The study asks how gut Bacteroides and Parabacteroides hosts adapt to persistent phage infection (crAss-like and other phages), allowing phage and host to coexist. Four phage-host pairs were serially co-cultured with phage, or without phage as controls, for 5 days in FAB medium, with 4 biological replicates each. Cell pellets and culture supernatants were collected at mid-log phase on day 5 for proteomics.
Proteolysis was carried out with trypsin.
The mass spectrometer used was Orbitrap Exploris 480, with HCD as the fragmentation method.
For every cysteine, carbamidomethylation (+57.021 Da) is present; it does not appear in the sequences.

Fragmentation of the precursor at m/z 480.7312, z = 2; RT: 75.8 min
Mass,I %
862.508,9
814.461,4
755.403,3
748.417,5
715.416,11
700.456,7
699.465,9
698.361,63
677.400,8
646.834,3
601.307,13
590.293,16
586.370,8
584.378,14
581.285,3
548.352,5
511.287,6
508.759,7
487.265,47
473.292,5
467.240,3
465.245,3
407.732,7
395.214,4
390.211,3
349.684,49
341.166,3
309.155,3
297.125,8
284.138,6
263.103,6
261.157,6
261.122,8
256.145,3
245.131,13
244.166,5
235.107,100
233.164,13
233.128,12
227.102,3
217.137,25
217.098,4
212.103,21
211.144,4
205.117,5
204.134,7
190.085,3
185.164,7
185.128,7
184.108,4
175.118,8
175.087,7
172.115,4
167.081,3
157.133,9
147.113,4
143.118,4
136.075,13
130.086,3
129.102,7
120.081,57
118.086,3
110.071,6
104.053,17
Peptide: DFPNPWGK, 99%
Mods: none
Elemental formula: C46H61N11O12
Share of listed intensity explained: 54%
Precursor neutral mass: 959.448 Da
Labelled peaks:
120.081 → immonium F
129.102 → y1-H2O
130.086 → y1-NH3
147.113 → y1
184.108 → int(PN-CO)
204.134 → y2
212.103 → int(PN)
235.107 → a2
256.145 → int(PW-CO)
263.103 → b2
284.138 → int(PW)
309.155 → int(PNP)
349.684 → y6 2+
390.211 → y3
487.265 → y4
601.307 → y5
698.361 → y6